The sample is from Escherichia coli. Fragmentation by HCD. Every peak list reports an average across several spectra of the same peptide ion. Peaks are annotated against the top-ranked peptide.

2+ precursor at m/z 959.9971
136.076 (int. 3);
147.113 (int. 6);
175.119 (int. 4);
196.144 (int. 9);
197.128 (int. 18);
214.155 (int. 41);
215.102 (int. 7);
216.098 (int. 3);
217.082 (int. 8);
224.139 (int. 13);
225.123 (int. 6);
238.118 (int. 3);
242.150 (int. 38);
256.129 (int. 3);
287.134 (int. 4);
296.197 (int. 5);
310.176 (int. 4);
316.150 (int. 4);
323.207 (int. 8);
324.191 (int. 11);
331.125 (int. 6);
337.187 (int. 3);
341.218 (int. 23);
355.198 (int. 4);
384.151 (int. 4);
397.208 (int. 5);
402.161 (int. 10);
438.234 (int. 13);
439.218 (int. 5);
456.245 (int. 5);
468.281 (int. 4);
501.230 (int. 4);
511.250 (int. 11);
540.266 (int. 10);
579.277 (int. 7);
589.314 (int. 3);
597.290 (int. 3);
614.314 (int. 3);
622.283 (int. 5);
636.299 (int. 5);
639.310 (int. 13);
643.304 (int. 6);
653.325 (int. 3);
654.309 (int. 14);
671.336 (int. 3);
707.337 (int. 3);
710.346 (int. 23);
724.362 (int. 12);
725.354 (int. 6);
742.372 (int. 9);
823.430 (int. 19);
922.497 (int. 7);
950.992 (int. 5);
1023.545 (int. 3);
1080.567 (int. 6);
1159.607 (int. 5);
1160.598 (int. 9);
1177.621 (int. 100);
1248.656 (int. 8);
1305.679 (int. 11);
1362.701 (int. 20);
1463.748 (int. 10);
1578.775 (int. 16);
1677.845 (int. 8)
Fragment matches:
mz,ion
1177.621,y11
214.155,a2
242.150,b2
341.218,b3
710.346,y6
1362.701,y14
823.430,y7
1578.775,y16
654.309,b7-NH3
438.234,b4-H2O
224.139,b2-H2O
639.310,y5
724.362,b8-H2O
511.250,y4
324.191,b3-NH3
1305.679,y13
1463.748,y15
540.266,b5-NH3
1160.598,y11-NH3
742.372,b8
1248.656,y12
217.082,DT internal
323.207,b3-H2O
1677.845,y17
215.102,VD internal
922.497,y8
331.125,DTGG internal
1080.567,y10
225.123,b2-NH3
147.113,y1
725.354,b8-H2O isotope
397.208,y3
950.992,parent-H2O++
456.245,b4
1159.607,y11-H2O
439.218,b4-NH3
622.283,y5-NH3
310.176,y2
355.198,PGTV internal
468.281,PGTVL internal
287.134,TGGA internal
316.150,VDT internal
597.290,b6-NH3
216.098,TGG internal
1023.545,y9
136.076,imm Y
589.314,y11++
238.118,PGT-H2O internal
614.314,b6
256.129,PGT internal
671.336,b7
Suggested sequence: QLVDTGGAPGTVLAQNSYK (very strong, 99%)
Modified residues: none
Calculated monoisotopic mass: 1917.9796 Da
Source protein: Tol-Pal system protein TolB (tolB, P0A855)
Taxon: Escherichia coli
Residues the ladder does not order: Q1-L2